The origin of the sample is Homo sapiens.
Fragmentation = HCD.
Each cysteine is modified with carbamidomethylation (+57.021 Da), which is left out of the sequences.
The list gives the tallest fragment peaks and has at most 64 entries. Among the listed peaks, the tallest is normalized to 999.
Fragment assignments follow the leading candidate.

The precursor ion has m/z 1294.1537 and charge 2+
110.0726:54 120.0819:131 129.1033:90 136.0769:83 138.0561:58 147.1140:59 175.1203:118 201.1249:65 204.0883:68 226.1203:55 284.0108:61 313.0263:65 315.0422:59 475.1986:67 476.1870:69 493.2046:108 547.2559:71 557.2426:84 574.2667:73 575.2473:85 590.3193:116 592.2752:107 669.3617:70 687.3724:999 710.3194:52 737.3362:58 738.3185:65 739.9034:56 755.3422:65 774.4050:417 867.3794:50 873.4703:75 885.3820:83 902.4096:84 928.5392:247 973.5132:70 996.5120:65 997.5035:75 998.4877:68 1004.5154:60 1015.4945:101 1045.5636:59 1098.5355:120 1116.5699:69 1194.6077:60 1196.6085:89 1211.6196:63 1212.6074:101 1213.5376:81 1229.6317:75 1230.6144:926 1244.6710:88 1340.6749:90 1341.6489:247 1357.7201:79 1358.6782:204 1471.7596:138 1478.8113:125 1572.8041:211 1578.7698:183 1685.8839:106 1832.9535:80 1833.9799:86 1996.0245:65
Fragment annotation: {"y1+ +K": 147.1140, "y6+": 590.3193, "y7+ +P": 687.3724, "y8+ +S": 774.4050, "y9+ +V": 873.4703, "y10+ +M": 1004.5154, "y12+ +PE": 1230.6144, "y13+ +Q": 1358.6782, "y14+ +L": 1471.7596, "y15+ +T": 1572.8041, "y16+ +L": 1685.8839, "y17+ +F": 1832.9535, "y18+ +Y": 1996.0245, "b5+": 493.2046, "b6+ +V": 592.2752, "b7+ +Y": 755.3422, "b8+ +F": 902.4096, "b9+ +L": 1015.4945, "b11+ +TL": 1229.6317, "y1-H2O+": 129.1033, "y7-H2O+": 669.3617, "y13-NH3+": 1341.6489, "b5-H2O+": 475.1986, "b6-H2O+": 574.2667, "b6-NH3+": 575.2473, "b7-H2O+": 737.3362, "b7-NH3+": 738.3185, "b8-NH3+": 885.3820, "b10-H2O+": 1098.5355, "b11-H2O+": 1211.6196, "b11-NH3+": 1212.6074, "b12-NH3+": 1340.6749, "int QP": 226.1203, "imm F": 120.0819, "imm Y": 136.0769}
Possible peptides:
#1 SSGNFVYFLTLQPEMVSPPGSTTK | high, 99%
Modifications: none | Formula: C117H179N27O37S | Monoisotopic mass: 2586.2676 Da | Mass error: +9.8 ppm | Share of listed intensity explained: 70% | Backbone bonds with an ion: 14 of 23 | Protein: Plexin-A4 (PLXNA4, Q9HCM2) | Position in protein: 249-272 | Species: Homo sapiens | Observed mass: 2586.293 Da | Order not fixed by the main ion series: S1-F5, P13-E14, P19-T23